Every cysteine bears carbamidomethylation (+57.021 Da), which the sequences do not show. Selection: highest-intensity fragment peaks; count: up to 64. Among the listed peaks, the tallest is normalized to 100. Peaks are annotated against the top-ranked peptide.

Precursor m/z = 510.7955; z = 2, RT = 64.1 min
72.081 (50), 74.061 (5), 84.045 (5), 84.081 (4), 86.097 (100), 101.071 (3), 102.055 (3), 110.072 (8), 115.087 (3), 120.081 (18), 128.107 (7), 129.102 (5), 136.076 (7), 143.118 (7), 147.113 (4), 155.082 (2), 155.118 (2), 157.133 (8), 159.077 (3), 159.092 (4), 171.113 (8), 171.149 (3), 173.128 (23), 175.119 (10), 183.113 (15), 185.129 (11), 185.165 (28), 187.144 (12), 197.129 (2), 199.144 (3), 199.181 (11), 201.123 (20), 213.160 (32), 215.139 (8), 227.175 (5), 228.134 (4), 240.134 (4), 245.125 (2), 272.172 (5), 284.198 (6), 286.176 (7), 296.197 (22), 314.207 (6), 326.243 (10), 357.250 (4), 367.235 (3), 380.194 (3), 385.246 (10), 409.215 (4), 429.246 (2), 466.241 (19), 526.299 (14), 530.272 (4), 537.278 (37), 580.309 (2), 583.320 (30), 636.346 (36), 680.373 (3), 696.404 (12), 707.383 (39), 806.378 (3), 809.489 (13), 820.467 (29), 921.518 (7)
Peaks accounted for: 175.12 [y1 +R], 409.22 [y3 +FS], 466.24 [y4 +G], 537.28 [y5 +A], 636.35 [y6 +V], 707.38 [y7 +A], 820.47 [y8 +L], 921.52 [y9 +T], 201.12 [b2 +VT], 314.21 [b3 +L], 385.25 [b4 +A], 245.13 [y2-NH3], 183.11 [b2-H2O], 296.20 [b3-H2O], 367.24 [b4-H2O], 173.13 [a2], 357.25 [a4], 143.12 [internal AV-CO], 157.13 [internal LA-CO], 171.11 [internal AV], 185.13 [internal LA], 187.14 [internal TL-CO], 197.13 [internal TL-H2O], 215.14 [internal TL], 228.13 [internal VAG], 284.20 [internal LAV], 286.18 [internal TLA], 72.08 [immonium V], 74.06 [immonium T], 86.10 [immonium L/I], 120.08 [immonium F]
Best candidate: VTLAVAGFSR - very strong, 99%
Modifications: none | Theoretical neutral mass: 1019.5764 Da | Mass error: +0.1 ppm | Matched intensity: 68% | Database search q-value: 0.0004 | Neutral mass: 1019.576 Da
Apparently also in the isolation window: LVLLGPPGAGK (2+), giving 147.11 [y1], 213.16 [b2], 326.24 [b3], 429.25 [y5], 526.30 [y6], 583.32 [y7], 696.40 [y8], 809.49 [y9]

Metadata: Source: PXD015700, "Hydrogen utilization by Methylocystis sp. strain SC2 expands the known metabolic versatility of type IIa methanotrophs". The biological source of the sample is Methylocystis hydrogenophila. Peptides were produced with trypsin as the protease. The peptides were measured on Q Exactive.